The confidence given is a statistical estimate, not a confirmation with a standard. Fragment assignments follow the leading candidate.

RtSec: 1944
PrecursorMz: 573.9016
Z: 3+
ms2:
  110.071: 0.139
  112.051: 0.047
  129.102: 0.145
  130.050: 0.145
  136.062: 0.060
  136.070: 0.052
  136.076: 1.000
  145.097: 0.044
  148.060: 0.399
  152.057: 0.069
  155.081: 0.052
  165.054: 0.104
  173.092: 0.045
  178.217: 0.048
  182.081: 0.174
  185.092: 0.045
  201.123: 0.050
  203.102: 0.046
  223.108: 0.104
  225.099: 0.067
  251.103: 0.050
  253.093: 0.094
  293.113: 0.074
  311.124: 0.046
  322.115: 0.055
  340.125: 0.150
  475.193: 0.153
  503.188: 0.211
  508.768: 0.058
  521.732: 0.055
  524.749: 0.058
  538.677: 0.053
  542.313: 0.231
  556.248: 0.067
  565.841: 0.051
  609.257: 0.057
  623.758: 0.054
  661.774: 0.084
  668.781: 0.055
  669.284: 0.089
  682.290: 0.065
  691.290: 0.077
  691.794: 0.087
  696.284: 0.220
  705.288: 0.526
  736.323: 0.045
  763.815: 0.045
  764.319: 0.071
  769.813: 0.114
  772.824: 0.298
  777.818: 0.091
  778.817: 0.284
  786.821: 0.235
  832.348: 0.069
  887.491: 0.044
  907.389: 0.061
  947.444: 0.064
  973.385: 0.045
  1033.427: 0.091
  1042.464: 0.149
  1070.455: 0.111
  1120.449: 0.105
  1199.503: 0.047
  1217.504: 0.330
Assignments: [(148.060, "y1 +E"), (311.124, "y2 +Y"), (669.284, "y5 +RDS"), (832.348, "y6 +Y"), (1033.427, "y9 +GGS"), (1120.449, "y10 +S"), (1217.504, "y11 +P"), (609.257, "y11 2+"), (778.817, "y14 2+ +SDH"), (251.103, "b2 +YS"), (503.188, "b4 +DH"), (661.774, "b12 2+"), (705.288, "b13 2+ +S"), (786.821, "b14 2+ +Y"), (130.050, "y1-H2O"), (293.113, "y2-H2O"), (1199.503, "y11-H2O"), (668.781, "y12-H2O 2+"), (769.813, "y14-H2O 2+"), (696.284, "b13-H2O 2+"), (777.818, "b14-H2O 2+"), (223.108, "a2"), (475.193, "a4"), (185.092, "int(PS)"), (225.099, "int(DH-CO)"), (253.093, "int(DH)"), (322.115, "int(SDH-H2O)"), (340.125, "int(SDH)"), (110.071, "imm. H"), (136.076, "imm. Y")]
Best match: YSDHPSGGSYRDSYE 99%
Elemental formula: C73H98N20O29 | Calculated mass: 1718.6809 Da | Error: +1.2 ppm | Explained intensity: 65% | Bond coverage: 10 of 14 | Precursor neutral mass: 1718.683 Da | Residues whose order the peaks leave open: D3-H4, G7-S9, R11-D12

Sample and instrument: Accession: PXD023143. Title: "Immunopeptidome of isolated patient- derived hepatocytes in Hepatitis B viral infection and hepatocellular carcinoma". The sample material stems from Homo sapiens. Experimental condition: extract: HLA-I bound peptides (immunoprecipitation). The spectra come from peptides that were not subjected to protease digestion. The measurements used Orbitrap Fusion Lumos as the mass spectrometer and HCD for fragmentation.